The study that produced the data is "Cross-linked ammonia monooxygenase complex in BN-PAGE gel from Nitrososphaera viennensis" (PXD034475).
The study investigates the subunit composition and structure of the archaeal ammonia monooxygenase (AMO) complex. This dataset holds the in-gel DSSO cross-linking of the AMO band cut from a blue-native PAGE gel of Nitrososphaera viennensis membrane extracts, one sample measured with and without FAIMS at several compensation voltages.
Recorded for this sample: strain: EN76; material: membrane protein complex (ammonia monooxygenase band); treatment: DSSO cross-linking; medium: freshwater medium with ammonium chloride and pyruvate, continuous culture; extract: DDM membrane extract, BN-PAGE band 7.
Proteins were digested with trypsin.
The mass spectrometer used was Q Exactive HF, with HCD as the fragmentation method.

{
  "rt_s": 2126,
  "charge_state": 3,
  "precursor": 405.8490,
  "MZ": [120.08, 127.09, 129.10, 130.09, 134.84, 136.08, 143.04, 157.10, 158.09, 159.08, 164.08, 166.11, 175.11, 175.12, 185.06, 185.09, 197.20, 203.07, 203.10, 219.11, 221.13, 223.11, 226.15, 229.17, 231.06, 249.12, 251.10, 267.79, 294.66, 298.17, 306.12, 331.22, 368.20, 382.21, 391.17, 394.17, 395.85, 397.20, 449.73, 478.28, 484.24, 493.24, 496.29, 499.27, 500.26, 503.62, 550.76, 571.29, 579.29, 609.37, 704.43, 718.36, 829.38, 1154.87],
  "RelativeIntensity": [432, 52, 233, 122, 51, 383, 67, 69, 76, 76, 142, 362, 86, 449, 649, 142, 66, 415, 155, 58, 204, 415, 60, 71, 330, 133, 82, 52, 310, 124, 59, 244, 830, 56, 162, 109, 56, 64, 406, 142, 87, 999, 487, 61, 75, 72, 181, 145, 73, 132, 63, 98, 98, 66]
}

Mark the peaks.
mz,ion
175.12,y1
331.22,y2
166.11,y2^2
294.66,y5^2
368.20,y6^2
449.73,y7^2
493.24,y8^2
550.76,y9^2
231.06,b2
158.09,y1-17
499.27,y4-18
500.26,y4-17
571.29,y5-17
718.36,y6-17
484.24,y8-18^2
203.07,a2
219.11,int(FA)
223.11,int(SY-28)
251.10,int(SY)
120.08,imm(F)
136.08,imm(Y)

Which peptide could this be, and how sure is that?
DDSYFAADRR
Chance of being right: 0.99

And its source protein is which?
Uncharacterized protein (NVIE_013950, A0A060HK17), residues 9 to 18.

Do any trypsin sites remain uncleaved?
Missed after R9; count 1.

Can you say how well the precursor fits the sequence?
m/z (calc) = 405.8511; error = -5.3 ppm.